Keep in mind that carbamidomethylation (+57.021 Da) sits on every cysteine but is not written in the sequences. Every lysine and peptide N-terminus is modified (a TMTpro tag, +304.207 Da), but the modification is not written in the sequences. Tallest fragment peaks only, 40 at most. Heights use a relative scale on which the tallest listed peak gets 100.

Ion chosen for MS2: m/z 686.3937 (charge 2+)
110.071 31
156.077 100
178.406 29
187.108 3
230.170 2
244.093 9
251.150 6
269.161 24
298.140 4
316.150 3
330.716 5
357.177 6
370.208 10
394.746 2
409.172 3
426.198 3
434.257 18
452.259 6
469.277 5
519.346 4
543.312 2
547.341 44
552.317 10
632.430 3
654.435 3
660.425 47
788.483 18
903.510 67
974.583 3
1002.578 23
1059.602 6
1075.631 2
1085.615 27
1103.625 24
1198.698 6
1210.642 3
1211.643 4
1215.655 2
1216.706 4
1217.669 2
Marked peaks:
156.077: y1
903.510: b5
660.425: b3
547.341: b2
110.071: immonium H
1085.615: b7-H2O
1103.625: b7
269.161: y2
1002.578: b6
434.257: b1
788.483: b4
370.208: y3
244.093: int(QD)
1198.698: b8-H2O
251.150: y2-H2O
357.177: int(IQD)
469.277: y4
1216.706: b8
519.346: a2
298.140: int(DVT-H2O)
632.430: a3
974.583: a6
316.150: int(DVT)
1075.631: a7
Rank 1: EIIQDVTLH
Reliability: very strong, 99%
Modifications: only the fixed ones | Theoretical neutral mass: 1370.7730 Da | Error: -0.1 ppm | Explained intensity: 85% | Bond coverage: 8 of 8 | Precursor neutral mass: 1370.773 Da | Cleavage: one end was not made by the enzyme | Residues the ladder does not order: none

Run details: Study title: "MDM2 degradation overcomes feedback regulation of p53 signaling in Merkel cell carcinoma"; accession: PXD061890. In terms of species, the sample is from Homo sapiens. Protease used: trypsin. Fragmentation was carried out by HCD, with Orbitrap Fusion Lumos as the instrument.